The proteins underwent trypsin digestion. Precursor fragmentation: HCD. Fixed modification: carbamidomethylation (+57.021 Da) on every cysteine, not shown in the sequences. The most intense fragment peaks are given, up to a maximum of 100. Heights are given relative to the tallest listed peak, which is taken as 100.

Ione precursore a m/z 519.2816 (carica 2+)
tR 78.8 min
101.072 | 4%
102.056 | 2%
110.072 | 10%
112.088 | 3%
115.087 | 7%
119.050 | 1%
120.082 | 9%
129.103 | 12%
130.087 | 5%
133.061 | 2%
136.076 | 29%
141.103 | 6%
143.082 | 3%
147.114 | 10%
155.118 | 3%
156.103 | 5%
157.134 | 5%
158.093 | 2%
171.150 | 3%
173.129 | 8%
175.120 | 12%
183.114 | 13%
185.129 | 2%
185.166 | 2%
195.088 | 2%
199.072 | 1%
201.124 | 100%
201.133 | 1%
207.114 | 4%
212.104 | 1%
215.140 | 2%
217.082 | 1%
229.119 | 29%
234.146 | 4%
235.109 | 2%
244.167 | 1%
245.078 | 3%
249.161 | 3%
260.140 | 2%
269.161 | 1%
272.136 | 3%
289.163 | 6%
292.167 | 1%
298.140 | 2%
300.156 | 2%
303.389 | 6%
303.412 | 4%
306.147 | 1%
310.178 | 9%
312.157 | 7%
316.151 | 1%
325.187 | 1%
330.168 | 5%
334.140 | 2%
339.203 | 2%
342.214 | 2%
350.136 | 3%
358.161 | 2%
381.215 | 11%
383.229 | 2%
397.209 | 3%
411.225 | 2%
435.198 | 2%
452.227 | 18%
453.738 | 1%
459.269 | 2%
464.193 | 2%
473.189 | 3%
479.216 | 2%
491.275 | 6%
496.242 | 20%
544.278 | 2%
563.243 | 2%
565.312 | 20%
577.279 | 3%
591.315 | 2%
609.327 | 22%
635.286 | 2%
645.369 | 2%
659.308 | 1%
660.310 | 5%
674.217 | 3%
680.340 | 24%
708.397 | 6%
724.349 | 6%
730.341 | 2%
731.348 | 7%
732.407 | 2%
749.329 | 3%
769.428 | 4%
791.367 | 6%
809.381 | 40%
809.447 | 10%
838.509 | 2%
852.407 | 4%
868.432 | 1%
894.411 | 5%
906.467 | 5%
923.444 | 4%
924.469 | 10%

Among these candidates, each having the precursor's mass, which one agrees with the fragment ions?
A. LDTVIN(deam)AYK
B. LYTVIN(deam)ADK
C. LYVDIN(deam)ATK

LDTVIN(deam)AYK, labeled A. Looking at matched b and y ions, we get 10 for A, 2 for B and 2 for C.

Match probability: 99%
Assigned peaks:
201.124 → a2
136.076 → imm. Y
229.119 → b2
609.327 → y5
496.242 → y4
129.103 → y1-H2O
381.215 → y3
147.114 → y1
809.447 → y7
924.469 → y8
310.178 → y2
312.157 → b3-H2O
708.397 → y6
130.087 → y1-NH3
330.168 → b3
906.467 → y8-H2O
207.114 → int(AY-CO)
350.136 → int(N(deam)AY)
298.140 → int(DTV-H2O)
479.216 → y4-NH3
411.225 → b4-H2O
300.156 → int(IN(deam)A)
235.109 → int(AY)
217.082 → int(DT)
292.167 → y2-H2O
199.072 → int(DT-H2O)
453.738 → y8-H2O++
316.151 → int(DTV)